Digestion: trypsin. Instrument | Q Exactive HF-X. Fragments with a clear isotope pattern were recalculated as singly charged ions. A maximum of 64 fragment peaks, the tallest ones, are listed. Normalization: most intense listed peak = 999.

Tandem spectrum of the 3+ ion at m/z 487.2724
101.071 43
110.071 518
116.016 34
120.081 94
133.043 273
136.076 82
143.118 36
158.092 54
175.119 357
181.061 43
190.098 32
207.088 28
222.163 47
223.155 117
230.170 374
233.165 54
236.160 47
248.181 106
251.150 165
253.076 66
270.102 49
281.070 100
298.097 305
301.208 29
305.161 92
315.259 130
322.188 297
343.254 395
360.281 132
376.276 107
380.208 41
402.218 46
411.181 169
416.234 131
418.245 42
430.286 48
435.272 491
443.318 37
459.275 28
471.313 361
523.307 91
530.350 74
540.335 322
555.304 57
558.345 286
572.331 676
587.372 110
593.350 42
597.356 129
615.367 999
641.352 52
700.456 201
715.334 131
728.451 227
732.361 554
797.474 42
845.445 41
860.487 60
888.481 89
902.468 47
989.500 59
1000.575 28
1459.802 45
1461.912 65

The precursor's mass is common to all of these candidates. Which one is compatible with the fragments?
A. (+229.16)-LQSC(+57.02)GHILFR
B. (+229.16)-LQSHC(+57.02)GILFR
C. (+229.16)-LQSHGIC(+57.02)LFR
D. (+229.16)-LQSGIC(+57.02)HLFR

Selected: D, (+229.16)-LQSGIC(+57.02)HLFR.

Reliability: 99%
Fragment matches: y1 (175.12), y2 (322.19), y3 (435.27), y4 (572.33), y5 (732.36), y6 (845.45), y7 (902.47), y8 (989.50), b1 (343.25), b2 (471.31), b3 (558.35), b4 (615.37), b5 (728.45), b6 (888.48), y1-17 (158.09), y2-17 (305.16), y3-17 (418.25), y4-17 (555.30), y5-17 (715.33), b3-18 (540.34), b4-18 (597.36), a1 (315.26), a2 (443.32), a3 (530.35), a4 (587.37), a5 (700.46), a6 (860.49), parent (1459.80), internal HL-28 (223.16), internal HL (251.15), internal C(+57.02)H-28 (270.10), internal C(+57.02)H (298.10), internal IC(+57.02)H (411.18), Q immonium (101.07), H immonium (110.07), F immonium (120.08), C(cam) immonium (133.04), tag ion (230.17)